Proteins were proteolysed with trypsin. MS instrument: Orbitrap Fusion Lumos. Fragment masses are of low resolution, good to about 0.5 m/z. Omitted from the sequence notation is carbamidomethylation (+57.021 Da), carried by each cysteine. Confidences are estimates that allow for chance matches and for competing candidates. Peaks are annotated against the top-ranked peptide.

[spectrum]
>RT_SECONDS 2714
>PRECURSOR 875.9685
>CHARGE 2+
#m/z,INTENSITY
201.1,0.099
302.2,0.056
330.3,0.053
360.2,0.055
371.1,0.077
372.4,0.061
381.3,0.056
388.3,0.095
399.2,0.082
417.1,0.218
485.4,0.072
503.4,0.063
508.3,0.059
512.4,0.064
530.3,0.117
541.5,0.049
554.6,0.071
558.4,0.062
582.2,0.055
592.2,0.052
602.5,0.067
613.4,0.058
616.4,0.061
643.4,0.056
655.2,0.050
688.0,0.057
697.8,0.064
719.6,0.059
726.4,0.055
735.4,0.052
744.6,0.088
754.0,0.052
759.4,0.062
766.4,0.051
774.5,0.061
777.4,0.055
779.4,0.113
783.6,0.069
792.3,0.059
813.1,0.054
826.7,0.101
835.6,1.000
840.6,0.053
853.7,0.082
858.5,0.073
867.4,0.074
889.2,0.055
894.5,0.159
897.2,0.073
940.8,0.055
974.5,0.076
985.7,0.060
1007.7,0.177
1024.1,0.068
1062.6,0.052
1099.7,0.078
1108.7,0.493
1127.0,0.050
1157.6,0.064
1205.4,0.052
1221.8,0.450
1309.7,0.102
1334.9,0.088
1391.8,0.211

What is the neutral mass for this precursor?
1749.922 Da = 2 × (m/z − 1.00728).

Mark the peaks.
388.3: y4, 503.4: y5, 616.4: y6, 779.4: y7, 894.5: y8, 1007.7: y9, 1108.7: y10, 1221.8: y11, 1334.9: y12, 1391.8: y13, 360.2: b3, 417.1: b4, 530.3: b5, 643.4: b6, 744.6: b7, 485.4: y5-H2O, 399.2: b4-H2O, 512.4: b5-H2O, 726.4: b7-H2O, 201.1: a2 or y2-NH3

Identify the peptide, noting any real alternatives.
DLMGLLTLDYLDVAAK, 0.99

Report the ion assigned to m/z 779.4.
You are looking at y7 at m/z 779.4, which corresponds to the last 7 residues (YLDVAAK), charge 1+.

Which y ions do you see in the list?
y4, y5, y6, y7, y8, y9, y10, y11, y12 and y13.

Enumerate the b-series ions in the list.
b3, b4, b5, b6 and b7.

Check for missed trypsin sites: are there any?
None were missed.